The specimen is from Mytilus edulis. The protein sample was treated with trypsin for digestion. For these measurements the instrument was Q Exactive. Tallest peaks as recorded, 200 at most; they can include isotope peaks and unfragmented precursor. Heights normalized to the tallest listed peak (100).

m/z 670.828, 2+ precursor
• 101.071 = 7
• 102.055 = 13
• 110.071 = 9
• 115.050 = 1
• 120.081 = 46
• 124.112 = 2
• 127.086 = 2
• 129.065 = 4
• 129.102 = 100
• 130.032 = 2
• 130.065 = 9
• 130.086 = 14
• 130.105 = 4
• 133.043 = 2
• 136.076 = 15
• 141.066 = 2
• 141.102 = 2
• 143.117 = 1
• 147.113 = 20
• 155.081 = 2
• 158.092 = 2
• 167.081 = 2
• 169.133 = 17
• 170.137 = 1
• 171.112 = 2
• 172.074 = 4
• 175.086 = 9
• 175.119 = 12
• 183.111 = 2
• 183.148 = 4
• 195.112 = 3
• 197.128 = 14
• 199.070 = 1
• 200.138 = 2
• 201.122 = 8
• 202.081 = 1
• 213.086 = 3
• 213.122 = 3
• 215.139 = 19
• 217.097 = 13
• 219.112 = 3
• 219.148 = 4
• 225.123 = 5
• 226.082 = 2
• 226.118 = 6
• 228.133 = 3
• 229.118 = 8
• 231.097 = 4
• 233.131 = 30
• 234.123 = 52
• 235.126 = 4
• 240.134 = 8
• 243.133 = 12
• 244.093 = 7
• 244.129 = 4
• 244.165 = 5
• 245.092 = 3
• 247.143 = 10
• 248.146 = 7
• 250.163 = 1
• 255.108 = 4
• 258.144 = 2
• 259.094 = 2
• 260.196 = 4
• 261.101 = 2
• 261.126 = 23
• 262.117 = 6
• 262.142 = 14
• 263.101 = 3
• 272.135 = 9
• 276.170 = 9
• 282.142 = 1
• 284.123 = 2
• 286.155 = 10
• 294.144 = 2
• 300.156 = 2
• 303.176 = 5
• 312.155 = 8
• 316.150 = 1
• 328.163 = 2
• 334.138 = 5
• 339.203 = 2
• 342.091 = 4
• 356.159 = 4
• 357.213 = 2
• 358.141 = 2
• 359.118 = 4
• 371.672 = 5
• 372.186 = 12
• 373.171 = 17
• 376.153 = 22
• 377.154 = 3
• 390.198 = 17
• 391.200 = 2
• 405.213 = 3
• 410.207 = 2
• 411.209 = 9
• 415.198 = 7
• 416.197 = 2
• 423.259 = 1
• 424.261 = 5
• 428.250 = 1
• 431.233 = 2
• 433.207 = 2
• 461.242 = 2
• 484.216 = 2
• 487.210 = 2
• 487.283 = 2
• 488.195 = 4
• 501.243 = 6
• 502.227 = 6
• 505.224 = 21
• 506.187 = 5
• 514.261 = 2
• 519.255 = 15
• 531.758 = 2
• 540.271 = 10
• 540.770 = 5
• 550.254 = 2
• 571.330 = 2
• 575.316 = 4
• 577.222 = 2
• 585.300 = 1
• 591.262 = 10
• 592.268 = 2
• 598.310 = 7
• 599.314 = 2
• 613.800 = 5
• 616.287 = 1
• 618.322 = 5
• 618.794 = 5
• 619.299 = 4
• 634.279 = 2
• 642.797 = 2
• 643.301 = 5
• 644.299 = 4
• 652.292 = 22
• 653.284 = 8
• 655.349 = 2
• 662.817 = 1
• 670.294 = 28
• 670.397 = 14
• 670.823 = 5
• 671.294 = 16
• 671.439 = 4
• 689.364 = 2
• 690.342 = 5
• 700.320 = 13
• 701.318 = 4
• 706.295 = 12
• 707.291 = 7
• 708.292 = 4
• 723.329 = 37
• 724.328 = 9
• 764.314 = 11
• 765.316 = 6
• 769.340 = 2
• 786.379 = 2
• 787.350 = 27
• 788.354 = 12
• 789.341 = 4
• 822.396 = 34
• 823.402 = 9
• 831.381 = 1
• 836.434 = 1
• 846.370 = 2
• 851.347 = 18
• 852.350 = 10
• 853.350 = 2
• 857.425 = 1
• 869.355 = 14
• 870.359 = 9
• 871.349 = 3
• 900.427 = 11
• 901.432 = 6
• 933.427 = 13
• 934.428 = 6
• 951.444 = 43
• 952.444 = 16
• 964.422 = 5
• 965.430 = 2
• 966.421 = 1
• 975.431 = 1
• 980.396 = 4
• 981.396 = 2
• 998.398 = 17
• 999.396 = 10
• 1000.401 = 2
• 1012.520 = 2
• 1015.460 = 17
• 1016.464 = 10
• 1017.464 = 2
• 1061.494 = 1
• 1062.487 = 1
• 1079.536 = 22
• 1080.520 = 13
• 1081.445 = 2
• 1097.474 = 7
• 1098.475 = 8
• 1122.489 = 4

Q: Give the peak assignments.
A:
- y1, 147.113
- y2, 262.142
- y3, 390.198
- y4, 505.224
- y5, 652.292
- y6, 723.329
- y7, 822.396
- y9, 1079.536
- y9(2+), 540.271
- y10(2+), 613.800
- b2, 262.117
- b4, 519.255
- b5, 618.322
- b6, 689.364
- b7, 836.434
- b8, 951.444
- y1-18, 129.102
- y1-17, 130.086
- y2-18, 244.129
- y3-18, 372.186
- y3-17, 373.171
- y4-18, 487.210
- y4-17, 488.195
- y5-18, 634.279
- y6-17, 706.295
- y8-18, 933.427
- b2-17, 245.092
- b4-18, 501.243
- b4-17, 502.227
- b7-17(2+), 410.207
- b9-18, 1061.494
- a2, 234.123
- precursor(2+), 670.823
- internal EVA-18, 282.142
- internal EVA, 300.156
- internal AFD, 334.138
- internal KEV-18, 339.203
- internal KEV, 357.213
- internal DQD, 359.118
- internal FKE, 405.213
- internal KEVA, 428.250
- internal VAFD, 433.207
- internal FDQD, 506.187
- imm(Q), 101.071
- imm(E), 102.055
- imm(F), 120.081
- a2 13C, 235.126
- y3 13C, 391.200
- y9(2+) 13C, 540.770
- y6 13C, 724.328
- y7 13C, 823.402
- y8-18 13C, 934.428
- b8 13C, 952.444

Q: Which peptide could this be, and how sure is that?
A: NFKEVAFDQDK (99%)

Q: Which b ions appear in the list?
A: b2, b4, b5, b6, b7 and b8.

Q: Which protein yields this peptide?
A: Protein disulfide-isomerase (MEDL_49254, A0A8S3TYR7), residues 372 to 382.